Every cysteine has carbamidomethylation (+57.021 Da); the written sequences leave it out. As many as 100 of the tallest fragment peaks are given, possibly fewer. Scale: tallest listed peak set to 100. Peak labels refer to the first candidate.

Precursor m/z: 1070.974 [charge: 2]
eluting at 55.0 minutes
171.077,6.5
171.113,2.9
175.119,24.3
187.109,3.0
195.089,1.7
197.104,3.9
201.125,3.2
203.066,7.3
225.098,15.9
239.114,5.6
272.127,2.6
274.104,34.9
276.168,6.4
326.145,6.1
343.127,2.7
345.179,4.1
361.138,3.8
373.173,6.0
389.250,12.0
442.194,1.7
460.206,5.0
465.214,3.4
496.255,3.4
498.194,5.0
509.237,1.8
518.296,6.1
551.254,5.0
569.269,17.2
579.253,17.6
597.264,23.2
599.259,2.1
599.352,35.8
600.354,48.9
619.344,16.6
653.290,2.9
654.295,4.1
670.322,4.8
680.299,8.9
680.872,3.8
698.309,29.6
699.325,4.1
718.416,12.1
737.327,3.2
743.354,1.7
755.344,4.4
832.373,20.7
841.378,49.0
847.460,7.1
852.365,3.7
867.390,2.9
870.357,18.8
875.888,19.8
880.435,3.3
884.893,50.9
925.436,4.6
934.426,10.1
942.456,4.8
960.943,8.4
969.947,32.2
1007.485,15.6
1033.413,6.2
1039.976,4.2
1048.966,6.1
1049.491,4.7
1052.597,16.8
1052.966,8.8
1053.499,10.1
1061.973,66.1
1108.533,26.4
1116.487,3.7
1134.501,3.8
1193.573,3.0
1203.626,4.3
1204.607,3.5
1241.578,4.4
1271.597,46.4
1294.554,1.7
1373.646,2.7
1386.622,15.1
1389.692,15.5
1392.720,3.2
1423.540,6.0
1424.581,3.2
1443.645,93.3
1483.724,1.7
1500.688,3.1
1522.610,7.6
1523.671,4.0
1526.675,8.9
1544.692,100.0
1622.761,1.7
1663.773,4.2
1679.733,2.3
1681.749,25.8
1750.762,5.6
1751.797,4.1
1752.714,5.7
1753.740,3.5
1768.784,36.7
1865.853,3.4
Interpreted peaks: y1 +R = 175.119; y2 +T = 276.168; y3 +L = 389.250; y4 +E = 518.296; y5 +T = 619.344; y6 +V = 718.416; y7 +E = 847.460; y8 +C = 1007.485; y9 +T = 1108.533; y10 +Y = 1271.597; y11 +N(+0.98) = 1386.622; y12 +G = 1443.645; y13 +T = 1544.692; y14 +H = 1681.749; y14^2 = 841.378; y15 +S = 1768.784; y15^2 = 884.893; y16^2 +V = 934.426; y17^2 +A = 969.947; b2 +SD = 203.066; b3 +A = 274.104; b4 +V = 373.173; b5 +S = 460.206; b6 +H = 597.264; b7 +T = 698.309; b8 +G = 755.344; b9 +N(+0.98) = 870.357; b10 +Y = 1033.413; b13 +TCE = 1423.540; b14 +V = 1522.610; b16 +TE = 1752.714; y13-H2O = 1526.675; y14-H2O^2 = 832.373; y15-H2O = 1750.762; y15-H2O^2 = 875.888; y16-H2O^2 = 925.436; y17-H2O^2 = 960.943; b5-H2O = 442.194; b6-H2O = 579.253; b7-H2O = 680.299; b8-H2O = 737.327; a4 = 345.179; a6 = 569.269; prec-H2O^2 = 1061.973; int(AV) = 171.113; int(VS) = 187.109; int(SH-CO) = 197.104; int(VT) = 201.125; int(SH) = 225.098; int(HT) = 239.114; int(SHT) = 326.145
Peptide call: SDAVSHTGN(+0.98)YTCEVTELTR (prob. 0.99)
Mods: deamidation on N9
Molecular formula: C87H137N25O36S
Theoretical neutral mass: 2139.9379 Da
Share of listed intensity explained: 77%
Protein's organism: Homo sapiens

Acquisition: Sampled organism(s): Homo sapiens. Recorded for this sample: material: lung tissue; clinical group: lung adenocarcinoma tumor; method: nanoLC-MS/MS, Q Exactive Plus, data-dependent, label-free. Digestion protease: trypsin. The fragmentation method was HCD.